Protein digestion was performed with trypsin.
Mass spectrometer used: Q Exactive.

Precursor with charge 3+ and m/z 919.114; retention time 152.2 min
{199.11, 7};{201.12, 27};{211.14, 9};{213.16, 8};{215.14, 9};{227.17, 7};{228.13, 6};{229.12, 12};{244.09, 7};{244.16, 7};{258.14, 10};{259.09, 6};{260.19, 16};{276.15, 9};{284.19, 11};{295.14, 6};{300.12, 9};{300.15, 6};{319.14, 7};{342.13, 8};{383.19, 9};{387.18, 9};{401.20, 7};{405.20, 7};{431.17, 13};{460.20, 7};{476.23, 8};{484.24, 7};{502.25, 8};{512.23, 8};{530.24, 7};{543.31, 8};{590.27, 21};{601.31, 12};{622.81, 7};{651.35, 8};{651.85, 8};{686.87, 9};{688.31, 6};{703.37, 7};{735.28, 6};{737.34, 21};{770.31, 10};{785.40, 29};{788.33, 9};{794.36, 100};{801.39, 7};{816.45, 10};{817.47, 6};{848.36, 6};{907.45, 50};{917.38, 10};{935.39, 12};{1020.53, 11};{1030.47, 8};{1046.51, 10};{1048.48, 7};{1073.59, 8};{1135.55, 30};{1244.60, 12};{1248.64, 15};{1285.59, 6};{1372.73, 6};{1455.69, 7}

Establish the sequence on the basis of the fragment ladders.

The precursor has m/z 919.114 and charge 3+, which gives a neutral mass of 2754.320 Da.

Reading the y ions from the C-terminus, with water plus a proton (19.018) as the start:
y2 276.15: +257.13 = a gap (could be A + W, or E + K, or R + T, in either order)
y3 405.20: +129.05 = E
y4 476.23: +71.03 = A
y5 590.27: +114.04 = N
y6 737.34: +147.07 = F
y7 794.36: +57.02 = G
y8 907.45: +113.09 = L/I
y9 1020.53: +113.08 = L/I
y10 1135.55: +115.02 = D
y11 1248.64: +113.09 = L/I
Gap from the last y ion to MH+: 1506.69 = a gap (residues unknown)

With a proton (1.007) as the starting point, the b ladder from the N-terminus reads:
b2 201.12: +200.11 = a gap (could be L/I + S, or T + V, in either order)
b4 431.17: +230.05 = a mass that would fit D + D
b5 530.24: +99.07 = V
b7 788.33: +258.09 = a mass that would fit E + E
b8 935.39: +147.06 = F
b9 1048.48: +113.09 = L/I

Across the two ladders, b 1048.48 to the complement of y 1248.64: 459.21 = a gap (residues unknown)

Sequence with mass gaps: [200.11 Da][230.05 Da]V[258.09 Da]FL[459.21 Da]LDLLGFNAE[257.13 Da]. L = Leu or Ile.

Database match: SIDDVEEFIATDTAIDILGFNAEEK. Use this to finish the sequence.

200.11: SI, 200.116 by calculation
230.05: DD, 230.054 by calculation
258.09: EE, 258.085 by calculation
459.21: ATDTA, 459.197 by calculation
257.13: EK, 257.138 by calculation
Calculated mass 2754.312 Da; observed 2754.320 Da.

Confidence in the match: almost certain
Annotation:
794.36	y7+
907.45	y8+
1135.55	y10+
201.12	b2+
737.34	y6+
590.27	y5+
1248.64	y11+
431.17	b4+
935.39	b8+
229.12	internal ID
1020.53	y9+
284.19	internal ILG
770.31	b7-H2O+
258.14	y2-H2O+
917.38	b8-H2O+
387.18	y3-H2O+
276.15	y2+
788.33	b7+
512.23	b5-H2O+
476.23	y4+
502.25	a5+
1030.47	b9-H2O+
530.24	b5+
401.20	internal IATD
1048.48	b9+
227.17	internal IL
405.20	y3+
319.14	internal GFN
259.09	internal EE
300.15	internal AID
Another precursor seems to contribute: LMAHHLISILGDALVTKPLGDTMPTNFPSPEDLK (4+, m/z 918.74): y2+ 260.19, y5+ 601.31, b6+ 703.37, y7+ 785.40, b7+ 816.45, y9+ 1046.51, y11+ 1244.60, b13+ 1372.73